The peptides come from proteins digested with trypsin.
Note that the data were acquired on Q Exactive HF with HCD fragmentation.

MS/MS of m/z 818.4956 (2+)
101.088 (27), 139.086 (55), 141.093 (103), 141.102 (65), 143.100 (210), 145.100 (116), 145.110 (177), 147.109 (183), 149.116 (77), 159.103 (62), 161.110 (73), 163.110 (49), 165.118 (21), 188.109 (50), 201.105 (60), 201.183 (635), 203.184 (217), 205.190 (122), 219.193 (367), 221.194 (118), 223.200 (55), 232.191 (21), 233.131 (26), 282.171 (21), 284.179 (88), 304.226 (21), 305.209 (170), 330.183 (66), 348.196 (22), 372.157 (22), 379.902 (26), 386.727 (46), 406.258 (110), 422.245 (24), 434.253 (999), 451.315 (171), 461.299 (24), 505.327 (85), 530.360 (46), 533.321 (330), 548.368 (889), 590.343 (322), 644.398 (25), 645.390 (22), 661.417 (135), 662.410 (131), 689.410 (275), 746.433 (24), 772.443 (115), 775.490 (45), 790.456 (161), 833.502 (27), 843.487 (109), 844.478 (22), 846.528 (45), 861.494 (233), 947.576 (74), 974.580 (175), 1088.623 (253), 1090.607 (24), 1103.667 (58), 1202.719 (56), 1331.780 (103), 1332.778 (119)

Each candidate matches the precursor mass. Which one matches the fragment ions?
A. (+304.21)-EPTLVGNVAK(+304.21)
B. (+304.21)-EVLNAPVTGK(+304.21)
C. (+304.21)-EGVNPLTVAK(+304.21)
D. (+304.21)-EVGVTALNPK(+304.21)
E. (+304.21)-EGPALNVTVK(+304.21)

It is D, (+304.21)-EVGVTALNPK(+304.21). Matching b and y ions: 3 for A, 5 for B, 4 for C, 15 for D and 4 for E.

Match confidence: near certain
Annotation: 305.209 [tag ion], 406.258 [a1], 434.253 [b1], 451.315 [y1], 505.327 [a2], 530.360 [y2-H2O], 533.321 [b2], 548.368 [y2], 590.343 [b3], 644.398 [y3-H2O], 645.390 [y3-NH3], 661.417 [a4], 662.410 [y3], 689.410 [b4], 772.443 [b5-H2O], 775.490 [y4], 790.456 [b5], 833.502 [a6], 843.487 [b6-H2O], 846.528 [y5], 861.494 [b6], 947.576 [y6], 974.580 [b7], 1088.623 [b8], 1103.667 [y8]